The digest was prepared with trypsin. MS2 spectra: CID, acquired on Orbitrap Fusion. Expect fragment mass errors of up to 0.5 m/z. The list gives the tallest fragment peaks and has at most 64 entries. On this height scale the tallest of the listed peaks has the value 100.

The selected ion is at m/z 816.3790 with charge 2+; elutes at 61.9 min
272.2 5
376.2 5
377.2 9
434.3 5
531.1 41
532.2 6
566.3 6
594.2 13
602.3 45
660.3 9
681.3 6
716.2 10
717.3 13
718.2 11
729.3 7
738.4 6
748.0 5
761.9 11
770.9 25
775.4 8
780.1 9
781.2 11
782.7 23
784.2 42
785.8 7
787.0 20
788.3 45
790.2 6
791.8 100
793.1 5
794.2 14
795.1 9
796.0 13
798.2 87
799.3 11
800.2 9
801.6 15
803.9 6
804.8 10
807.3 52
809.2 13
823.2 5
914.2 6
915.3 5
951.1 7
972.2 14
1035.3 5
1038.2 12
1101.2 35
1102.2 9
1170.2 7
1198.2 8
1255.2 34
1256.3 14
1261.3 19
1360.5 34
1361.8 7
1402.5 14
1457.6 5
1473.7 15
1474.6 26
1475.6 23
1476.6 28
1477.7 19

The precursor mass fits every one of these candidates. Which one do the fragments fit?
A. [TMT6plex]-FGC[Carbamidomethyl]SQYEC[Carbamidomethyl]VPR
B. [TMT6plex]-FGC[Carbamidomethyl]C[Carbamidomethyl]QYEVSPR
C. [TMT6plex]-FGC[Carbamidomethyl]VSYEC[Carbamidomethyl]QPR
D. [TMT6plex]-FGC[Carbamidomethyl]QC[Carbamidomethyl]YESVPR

[TMT6plex]-FGC[Carbamidomethyl]SQYEC[Carbamidomethyl]VPR, option A. b and y ions with a match: 18 for A, 9 for B, 10 for C and 10 for D.

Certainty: 99%
Marked peaks: 272.2 is y2, 377.2 is b1, 434.3 is b2, 531.1 is y4, 532.2 is y4 iso1, 594.2 is b3, 660.3 is y5, 681.3 is b4, 781.2 is a5, 807.3 is parent-H2O^2+, 809.2 is b5, 823.2 is y6, 951.1 is y7, 972.2 is b6, 1038.2 is y8, 1101.2 is b7, 1102.2 is b7 iso1, 1198.2 is y9, 1255.2 is y10, 1256.3 is y10 iso1, 1261.3 is b8, 1360.5 is b9, 1457.6 is b10